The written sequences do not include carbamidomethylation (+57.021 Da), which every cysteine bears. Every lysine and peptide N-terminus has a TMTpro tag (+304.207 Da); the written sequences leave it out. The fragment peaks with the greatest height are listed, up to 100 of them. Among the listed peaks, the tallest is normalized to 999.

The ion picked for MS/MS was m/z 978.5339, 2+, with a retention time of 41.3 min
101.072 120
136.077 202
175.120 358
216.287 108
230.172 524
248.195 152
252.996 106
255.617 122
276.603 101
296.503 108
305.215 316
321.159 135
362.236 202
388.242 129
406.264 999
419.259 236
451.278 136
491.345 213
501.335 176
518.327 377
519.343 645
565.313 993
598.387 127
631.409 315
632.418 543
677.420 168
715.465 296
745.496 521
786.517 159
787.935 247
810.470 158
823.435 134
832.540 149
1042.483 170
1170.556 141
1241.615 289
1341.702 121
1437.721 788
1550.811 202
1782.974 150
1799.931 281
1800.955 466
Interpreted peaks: 175.120 y1; 565.313 y4; 1042.483 y8; 1170.556 y9; 1241.615 y10; 1437.721 y12; 1550.811 y13; 406.264 b1; 519.343 b2; 715.465 b4; 786.517 b5; 321.159 y2-NH3; 501.335 b2-H2O; 598.387 b3-H2O; 491.345 a2; 101.072 Q immonium; 136.077 Y immonium; 305.215 whole tag
Proposed peptide: TLPVAQAYQDNLYR
Match confidence: very strong, 99%
Molecular formula: C82[13C]7H139N21[15N]2O26 | Precursor mass error: +4.9 ppm | Intensity explained: 53% | Bond coverage: 7 of 13 | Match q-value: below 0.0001 | Protein's organism: Mus musculus | Order not fixed by the main ion series: P3-V4, A7-D10, N11-Y13

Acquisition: Species: Mus musculus. Sample details: material: medial prefrontal cortex. Proteolysis: trypsin. For these measurements the instrument was Orbitrap Fusion Lumos.